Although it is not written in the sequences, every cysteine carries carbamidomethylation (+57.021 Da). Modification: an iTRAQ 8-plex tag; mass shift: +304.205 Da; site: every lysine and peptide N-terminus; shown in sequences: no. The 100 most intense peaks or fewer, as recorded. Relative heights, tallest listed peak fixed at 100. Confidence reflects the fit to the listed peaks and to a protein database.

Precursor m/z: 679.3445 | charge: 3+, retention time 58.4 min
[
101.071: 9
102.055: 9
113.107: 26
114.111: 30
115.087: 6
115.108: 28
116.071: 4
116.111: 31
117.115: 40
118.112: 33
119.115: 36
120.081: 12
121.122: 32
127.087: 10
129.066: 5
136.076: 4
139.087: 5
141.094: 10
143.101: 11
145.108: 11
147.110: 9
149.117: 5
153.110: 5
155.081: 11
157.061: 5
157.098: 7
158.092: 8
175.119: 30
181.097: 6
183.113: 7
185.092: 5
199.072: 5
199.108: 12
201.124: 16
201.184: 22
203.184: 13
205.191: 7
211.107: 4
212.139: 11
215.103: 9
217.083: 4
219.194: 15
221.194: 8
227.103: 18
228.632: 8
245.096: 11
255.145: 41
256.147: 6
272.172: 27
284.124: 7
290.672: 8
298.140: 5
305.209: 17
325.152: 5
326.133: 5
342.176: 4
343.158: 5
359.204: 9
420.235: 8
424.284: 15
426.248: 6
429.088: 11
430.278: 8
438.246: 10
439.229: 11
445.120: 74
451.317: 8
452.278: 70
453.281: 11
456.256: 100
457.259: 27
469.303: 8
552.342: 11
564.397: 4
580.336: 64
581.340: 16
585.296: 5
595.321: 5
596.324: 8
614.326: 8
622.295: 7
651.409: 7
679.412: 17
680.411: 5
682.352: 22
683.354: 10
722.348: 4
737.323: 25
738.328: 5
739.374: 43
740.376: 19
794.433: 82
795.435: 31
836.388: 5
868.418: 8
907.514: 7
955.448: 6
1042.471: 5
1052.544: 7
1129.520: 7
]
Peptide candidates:
1. FQVDISSSEGPEPSPR (0.99)
PTMs: only the fixed ones
Molecular formula: C81[13C]7H138N23[15N]O31
Precursor mass error: -2.4 ppm
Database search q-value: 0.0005
Order not fixed by the main ion series: V3-D4
Explained peaks: 175.12 y1, 272.17 y2, 359.20 y3, 456.26 y4, 228.63 y4(2+), 585.30 y5, 682.35 y6, 739.37 y7, 868.42 y8, 955.45 y9, 1042.47 y10, 1129.52 y11, 452.28 b1, 580.34 b2, 794.43 b4, 907.51 b5, 158.09 y1-17, 255.15 y2-17, 342.18 y3-17, 438.25 y4-18, 439.23 y4-17, 722.35 y7-17, 424.28 a1, 552.34 a2, 651.41 a3, 127.09 int(GP-28), 155.08 int(GP), 157.10 int(PS-28), 183.11 int(IS-18), 185.09 int(PS), 199.07 int(SE-18), 199.11 int(PE-28), 201.12 int(IS), 215.10 int(VD), 217.08 int(SE), 227.10 int(PE), 284.12 int(EGP), 343.16 int(QVD), 101.07 imm. Q, 102.06 imm. E, 305.21 tag ion, 113.11 tag reporter, 114.11 tag reporter, 115.11 tag reporter, 116.11 tag reporter, 117.12 tag reporter, 118.11 tag reporter, 119.12 tag reporter, 121.12 tag reporter, 256.15 y2-17 iso1, 453.28 b1 iso1, 457.26 y4 iso1, 581.34 b2 iso1, 683.35 y6 iso1, 740.38 y7 iso1, 795.44 b4 iso1

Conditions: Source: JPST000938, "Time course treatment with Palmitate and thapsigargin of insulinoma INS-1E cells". The sample originates from Rattus rattus. Recorded for this sample: material: INS-1E insulinoma cells; strain: INS-1E. Enzyme used for proteolysis: trypsin. How were the spectra acquired? On LTQ Orbitrap Velos, using HCD.